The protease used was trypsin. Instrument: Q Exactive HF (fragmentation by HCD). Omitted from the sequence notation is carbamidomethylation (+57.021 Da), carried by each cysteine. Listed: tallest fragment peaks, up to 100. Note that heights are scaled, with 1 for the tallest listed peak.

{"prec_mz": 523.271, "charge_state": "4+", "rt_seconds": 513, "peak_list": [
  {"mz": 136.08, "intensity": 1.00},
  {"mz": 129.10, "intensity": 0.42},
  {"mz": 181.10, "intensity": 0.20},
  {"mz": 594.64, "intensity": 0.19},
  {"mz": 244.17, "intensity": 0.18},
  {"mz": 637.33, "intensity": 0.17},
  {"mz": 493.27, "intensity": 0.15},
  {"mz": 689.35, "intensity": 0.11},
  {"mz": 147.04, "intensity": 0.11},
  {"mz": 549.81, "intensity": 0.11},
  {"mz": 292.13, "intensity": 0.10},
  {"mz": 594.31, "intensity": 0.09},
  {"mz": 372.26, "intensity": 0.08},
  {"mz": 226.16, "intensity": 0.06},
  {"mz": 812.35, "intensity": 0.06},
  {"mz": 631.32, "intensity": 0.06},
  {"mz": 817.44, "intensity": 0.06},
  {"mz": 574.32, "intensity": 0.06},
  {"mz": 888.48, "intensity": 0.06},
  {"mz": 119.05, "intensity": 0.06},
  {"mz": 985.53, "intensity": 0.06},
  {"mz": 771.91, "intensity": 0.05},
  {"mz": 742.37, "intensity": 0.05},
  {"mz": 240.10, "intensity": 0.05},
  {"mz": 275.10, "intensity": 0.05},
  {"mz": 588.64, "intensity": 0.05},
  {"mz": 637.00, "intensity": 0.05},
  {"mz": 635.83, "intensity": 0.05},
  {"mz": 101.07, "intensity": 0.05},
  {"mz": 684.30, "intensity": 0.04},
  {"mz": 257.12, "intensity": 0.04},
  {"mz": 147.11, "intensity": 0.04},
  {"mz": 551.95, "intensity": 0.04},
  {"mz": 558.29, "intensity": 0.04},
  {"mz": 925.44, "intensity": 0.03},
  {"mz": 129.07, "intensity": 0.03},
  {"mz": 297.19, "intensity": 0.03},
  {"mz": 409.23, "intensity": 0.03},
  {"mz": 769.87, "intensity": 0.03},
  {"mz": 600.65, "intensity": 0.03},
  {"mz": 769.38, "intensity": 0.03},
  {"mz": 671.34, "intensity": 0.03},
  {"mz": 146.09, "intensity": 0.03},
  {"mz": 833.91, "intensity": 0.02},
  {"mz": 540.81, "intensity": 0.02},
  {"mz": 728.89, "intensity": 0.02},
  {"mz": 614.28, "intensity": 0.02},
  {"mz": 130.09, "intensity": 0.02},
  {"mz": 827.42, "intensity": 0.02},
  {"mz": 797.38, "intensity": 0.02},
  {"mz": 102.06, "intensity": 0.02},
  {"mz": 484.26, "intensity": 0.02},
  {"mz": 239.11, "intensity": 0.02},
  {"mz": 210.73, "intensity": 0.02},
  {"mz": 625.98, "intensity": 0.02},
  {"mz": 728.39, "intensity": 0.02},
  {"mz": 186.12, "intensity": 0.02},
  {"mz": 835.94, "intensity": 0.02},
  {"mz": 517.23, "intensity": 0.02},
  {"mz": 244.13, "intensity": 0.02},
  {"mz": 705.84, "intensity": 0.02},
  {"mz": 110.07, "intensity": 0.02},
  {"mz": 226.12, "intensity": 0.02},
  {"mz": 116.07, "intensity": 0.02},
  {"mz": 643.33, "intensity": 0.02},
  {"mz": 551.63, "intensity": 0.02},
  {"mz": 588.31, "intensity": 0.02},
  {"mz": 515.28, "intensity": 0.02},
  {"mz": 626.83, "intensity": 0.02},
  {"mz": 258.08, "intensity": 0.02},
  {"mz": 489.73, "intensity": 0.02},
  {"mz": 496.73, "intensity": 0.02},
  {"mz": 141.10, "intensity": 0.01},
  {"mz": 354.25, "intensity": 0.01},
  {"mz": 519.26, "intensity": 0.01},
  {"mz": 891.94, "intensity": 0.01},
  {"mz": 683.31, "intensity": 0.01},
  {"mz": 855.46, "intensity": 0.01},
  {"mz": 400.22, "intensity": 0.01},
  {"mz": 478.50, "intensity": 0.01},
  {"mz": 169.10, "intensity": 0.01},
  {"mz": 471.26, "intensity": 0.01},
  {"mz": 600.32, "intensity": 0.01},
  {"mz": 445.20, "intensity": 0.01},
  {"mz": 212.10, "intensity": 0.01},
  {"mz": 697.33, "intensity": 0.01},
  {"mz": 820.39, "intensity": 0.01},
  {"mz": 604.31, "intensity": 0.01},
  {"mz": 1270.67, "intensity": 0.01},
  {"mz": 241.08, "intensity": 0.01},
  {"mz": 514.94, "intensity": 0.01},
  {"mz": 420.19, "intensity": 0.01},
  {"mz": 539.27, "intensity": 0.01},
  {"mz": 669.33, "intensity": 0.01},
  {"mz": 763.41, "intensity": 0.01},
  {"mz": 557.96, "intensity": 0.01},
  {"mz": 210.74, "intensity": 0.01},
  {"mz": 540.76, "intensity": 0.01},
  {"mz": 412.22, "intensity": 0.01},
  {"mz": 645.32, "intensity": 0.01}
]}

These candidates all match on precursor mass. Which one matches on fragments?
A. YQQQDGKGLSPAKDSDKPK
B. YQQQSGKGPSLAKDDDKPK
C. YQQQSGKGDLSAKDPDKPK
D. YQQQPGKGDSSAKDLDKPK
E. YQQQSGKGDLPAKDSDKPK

(E)
Matches (b and y ions) = 16 for A, 14 for B, 17 for C, 9 for D and 22 for E.

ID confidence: 0.99
Identified fragments:
y1	147.11
y2	244.17
y3	372.26
y5	574.32
y6	689.35
y7	817.44
y7(2+)	409.23
y8	888.48
y9	985.53
y9(2+)	493.27
y10(2+)	549.81
y12	1270.67
y12(2+)	635.83
y14(2+)	728.39
y15(2+)	771.91
y15(3+)	514.94
y16(2+)	835.94
y17(3+)	600.32
b2	292.13
b3	420.19
b7	820.39
b9(2+)	496.73
y1-H2O	129.10
y1-NH3	130.09
y2-H2O	226.16
y3-H2O	354.25
y6-H2O	671.34
y7-H2O(2+)	400.22
y9-H2O(2+)	484.26
y10-H2O(2+)	540.81
y12-H2O(2+)	626.83
y16-NH3(2+)	827.42
b2-NH3	275.10
internal PA-CO	141.10
internal PA	169.10
internal GK	186.12
internal KD	244.13
internal QQ	257.12
internal PAK	297.19
internal PAKD	412.22
internal PAKDSD	614.28
immonium Q	101.07
immonium Y	136.08
y15(3+) isotope	515.28
y14(2+) isotope	728.89